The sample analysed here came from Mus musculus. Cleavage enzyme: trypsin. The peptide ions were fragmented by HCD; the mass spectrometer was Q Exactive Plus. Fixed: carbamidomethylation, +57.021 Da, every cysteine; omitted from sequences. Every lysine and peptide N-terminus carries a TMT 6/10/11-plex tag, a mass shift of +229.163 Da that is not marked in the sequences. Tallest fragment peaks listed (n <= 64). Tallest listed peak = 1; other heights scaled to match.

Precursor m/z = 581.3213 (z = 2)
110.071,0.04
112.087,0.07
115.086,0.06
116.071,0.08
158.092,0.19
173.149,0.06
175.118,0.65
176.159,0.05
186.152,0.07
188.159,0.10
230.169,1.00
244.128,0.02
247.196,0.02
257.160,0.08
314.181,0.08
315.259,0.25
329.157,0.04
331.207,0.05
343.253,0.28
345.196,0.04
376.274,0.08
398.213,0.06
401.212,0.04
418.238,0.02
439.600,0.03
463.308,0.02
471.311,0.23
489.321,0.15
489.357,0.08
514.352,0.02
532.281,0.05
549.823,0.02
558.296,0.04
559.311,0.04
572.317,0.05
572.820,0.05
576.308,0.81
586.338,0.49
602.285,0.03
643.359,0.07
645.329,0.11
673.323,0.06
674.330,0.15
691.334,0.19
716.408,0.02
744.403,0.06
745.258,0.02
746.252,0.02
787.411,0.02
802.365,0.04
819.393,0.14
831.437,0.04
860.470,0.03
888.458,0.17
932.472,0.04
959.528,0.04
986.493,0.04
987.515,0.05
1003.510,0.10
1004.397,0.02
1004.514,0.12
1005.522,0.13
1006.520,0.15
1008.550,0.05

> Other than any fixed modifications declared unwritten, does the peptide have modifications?
Yes (deamidation on N3).

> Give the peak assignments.
  175.12 y1
  331.21 y3
  418.24 y4
  576.31 y6
  691.33 y7
  819.39 y8
  343.25 b1
  471.31 b2
  586.34 b3
  643.36 b4
  744.40 b5
  831.44 b6
  888.46 b7
  158.09 y1-NH3
  257.16 y2-NH3
  314.18 y3-NH3
  401.21 y4-NH3
  558.30 y6-H2O
  673.32 y7-H2O
  802.37 y8-NH3
  315.26 a1
  716.41 a5
  860.47 a7
  572.32 precursor-H2O^2
  244.13 internal SGV
  112.09 Imm-R-NH3
  230.17 intact tag
  572.82 precursor-H2O^2 isotope

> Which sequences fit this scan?
IQN(deam)GTSGVR
Assignment confidence: 99%

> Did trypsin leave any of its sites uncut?
No.

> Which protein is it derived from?
Heterogeneous nuclear ribonucleoprotein H2 (Hnrnph2, P70333), residues 36 to 44.

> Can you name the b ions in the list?
b1, b2, b3, b4, b5, b6 and b7.

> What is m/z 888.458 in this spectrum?
At m/z 888.458: b7, corresponding to the first 7 residues (IQNGTSG), charge 1+.